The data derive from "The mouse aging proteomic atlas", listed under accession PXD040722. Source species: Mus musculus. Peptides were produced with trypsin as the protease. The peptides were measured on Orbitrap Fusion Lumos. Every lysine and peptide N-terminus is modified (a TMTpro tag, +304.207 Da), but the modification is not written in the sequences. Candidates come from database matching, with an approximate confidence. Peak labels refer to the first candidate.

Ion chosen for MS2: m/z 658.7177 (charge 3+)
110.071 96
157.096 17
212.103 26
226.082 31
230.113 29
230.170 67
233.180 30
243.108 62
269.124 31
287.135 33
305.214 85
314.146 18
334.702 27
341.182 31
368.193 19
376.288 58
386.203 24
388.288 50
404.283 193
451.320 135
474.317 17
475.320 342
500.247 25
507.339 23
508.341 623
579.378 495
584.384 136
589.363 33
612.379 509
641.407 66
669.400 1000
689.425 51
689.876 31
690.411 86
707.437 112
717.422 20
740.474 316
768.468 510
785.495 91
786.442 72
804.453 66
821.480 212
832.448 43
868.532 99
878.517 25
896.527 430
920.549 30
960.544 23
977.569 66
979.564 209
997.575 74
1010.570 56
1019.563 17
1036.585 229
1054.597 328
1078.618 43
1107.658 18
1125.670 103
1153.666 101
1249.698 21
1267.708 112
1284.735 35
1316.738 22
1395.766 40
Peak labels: 451.320 -> y1; 508.341 -> y2; 579.378 -> y3; 707.437 -> y4; 821.480 -> y5; 920.549 -> y6; 977.569 -> y7; 1078.618 -> y8; 404.283 -> b1; 475.320 -> b2; 612.379 -> b3; 669.400 -> b4; 768.468 -> b5; 896.527 -> b6; 997.575 -> b7; 1054.597 -> b8; 1153.666 -> b9; 1267.708 -> b10; 1395.766 -> b11; 689.425 -> y4-H2O; 690.411 -> y4-NH3; 804.453 -> y5-NH3; 960.544 -> y7-NH3; 878.517 -> b6-H2O; 979.564 -> b7-H2O; 1036.585 -> b8-H2O; 1249.698 -> b10-H2O; 689.876 -> b11-NH3²⁺; 376.288 -> a1; 584.384 -> a3; 641.407 -> a4; 740.474 -> a5; 868.532 -> a6; 1125.670 -> a9; 157.096 -> internal-GV; 212.103 -> internal-QT-H2O; 230.113 -> internal-QT; 243.108 -> internal-NQ; 269.124 -> internal-QTG-H2O; 287.135 -> internal-QTG; 314.146 -> internal-NQA; 386.203 -> internal-GVQT; 110.071 -> imm H; 305.214 -> tag ion
Shortlist:
  VAHGVQTGVNQAGK (prob. 0.99)
Elemental formula: C73[13C]14H146N22[15N]4O25
Error: +0.5 ppm
Explained intensity: 91%
Bond coverage: 13 of 13
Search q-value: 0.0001
Species: Mus musculus
Observed mass: 1973.131 Da
Residues the ladder does not order: none